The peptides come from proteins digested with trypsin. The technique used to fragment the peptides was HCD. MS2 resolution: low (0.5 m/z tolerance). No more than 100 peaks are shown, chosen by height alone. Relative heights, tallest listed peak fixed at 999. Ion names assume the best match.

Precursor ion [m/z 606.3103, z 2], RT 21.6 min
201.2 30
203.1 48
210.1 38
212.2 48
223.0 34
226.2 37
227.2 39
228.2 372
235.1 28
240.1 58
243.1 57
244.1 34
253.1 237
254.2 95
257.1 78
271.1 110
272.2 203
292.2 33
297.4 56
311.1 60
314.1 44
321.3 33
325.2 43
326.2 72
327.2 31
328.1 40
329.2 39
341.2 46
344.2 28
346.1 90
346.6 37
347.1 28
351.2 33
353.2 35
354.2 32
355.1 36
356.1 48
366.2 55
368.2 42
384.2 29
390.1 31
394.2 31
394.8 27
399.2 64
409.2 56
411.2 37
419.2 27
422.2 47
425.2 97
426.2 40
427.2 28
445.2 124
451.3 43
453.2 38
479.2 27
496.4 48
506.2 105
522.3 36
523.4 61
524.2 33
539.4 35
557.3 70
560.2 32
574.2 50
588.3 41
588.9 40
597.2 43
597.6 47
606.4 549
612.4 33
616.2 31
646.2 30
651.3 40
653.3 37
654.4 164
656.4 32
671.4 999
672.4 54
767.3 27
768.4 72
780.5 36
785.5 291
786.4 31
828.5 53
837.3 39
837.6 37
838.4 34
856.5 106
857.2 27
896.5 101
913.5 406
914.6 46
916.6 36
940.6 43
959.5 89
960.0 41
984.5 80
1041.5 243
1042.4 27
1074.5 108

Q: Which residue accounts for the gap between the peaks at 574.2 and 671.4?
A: A gap of 97.2 fits proline (P), residue mass 97.1.

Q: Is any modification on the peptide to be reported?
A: No, none to report.

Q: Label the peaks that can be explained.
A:
210.1  b3-18
228.2  b3
271.1  a4 or y2-18
272.2  y2-17
346.1  y3
356.1  b5
409.2  b6-18
445.2  y4
557.3  y5-17
574.2  y5
653.3  y6-18
654.4  y6-17
671.4  y6
672.4  y6 isotope
768.4  y7-17
785.5  y7
786.4  y7 isotope
856.5  y8
896.5  y9-17
913.5  y9
914.6  y9 isotope
984.5  y10
1041.5  y11
1042.4  y11 isotope

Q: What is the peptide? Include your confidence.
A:
#1 GLGAGANPEVGRN - confident, 99%

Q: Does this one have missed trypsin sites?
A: No cut occurred after R12, so the count is 1.

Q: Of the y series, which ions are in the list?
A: y3, y4, y5, y6, y7, y8, y9, y10 and y11.

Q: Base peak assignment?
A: The peak at m/z 671.4 belongs to y6, i.e. the last 6 residues (PEVGRN), charge 1+.